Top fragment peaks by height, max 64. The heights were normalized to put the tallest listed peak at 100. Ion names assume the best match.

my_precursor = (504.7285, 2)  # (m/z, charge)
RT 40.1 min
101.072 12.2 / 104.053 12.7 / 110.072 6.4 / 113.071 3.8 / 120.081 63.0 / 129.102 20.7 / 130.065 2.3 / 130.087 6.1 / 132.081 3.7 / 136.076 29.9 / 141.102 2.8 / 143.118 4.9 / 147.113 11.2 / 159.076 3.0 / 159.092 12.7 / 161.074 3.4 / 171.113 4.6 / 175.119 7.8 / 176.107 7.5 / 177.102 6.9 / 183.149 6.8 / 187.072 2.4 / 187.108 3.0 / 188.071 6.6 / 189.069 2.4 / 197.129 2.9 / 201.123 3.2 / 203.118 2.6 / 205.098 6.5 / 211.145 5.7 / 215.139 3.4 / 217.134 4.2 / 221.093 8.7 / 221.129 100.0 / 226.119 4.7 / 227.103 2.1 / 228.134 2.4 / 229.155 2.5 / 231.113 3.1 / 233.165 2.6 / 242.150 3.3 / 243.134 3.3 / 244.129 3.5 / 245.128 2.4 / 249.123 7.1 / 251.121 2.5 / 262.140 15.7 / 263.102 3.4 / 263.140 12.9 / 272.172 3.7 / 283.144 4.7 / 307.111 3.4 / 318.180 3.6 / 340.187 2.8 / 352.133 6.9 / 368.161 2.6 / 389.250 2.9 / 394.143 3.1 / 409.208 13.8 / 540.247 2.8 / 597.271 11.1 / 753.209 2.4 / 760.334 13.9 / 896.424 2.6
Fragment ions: 104.053 = imm(M), 120.081 = imm(F), 129.102 = y1-H2O, 130.087 = y1-NH3, 136.076 = imm(Y), 147.113 = y1, 161.074 = int GM-CO, 189.069 = int GM, 221.093 = int YG, 221.129 = a2, 231.113 = b2-H2O, 244.129 = y2-H2O, 249.123 = b2, 262.140 = y2, 263.102 = int FD, 352.133 = int YGM, 368.161 = int FYG, 394.143 = int MFD, 409.208 = y3, 540.247 = y4, 597.271 = y5, 760.334 = y6
Putative peptide: TFYGMFDK 99%
PTMs: none
Formula: C48H65N9O13S
Monoisotopic mass: 1007.4423 Da
Matched intensity: 64%
Bonds covered: 6 of 7
Neutral mass: 1007.442 Da
Residues the ladder does not order: T1-F2

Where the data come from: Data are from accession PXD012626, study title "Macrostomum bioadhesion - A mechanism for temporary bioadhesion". The sample analysed here came from Macrostomum lignano. Protein digestion was performed with trypsin. Fragmentation by HCD; spectra measured on Q Exactive.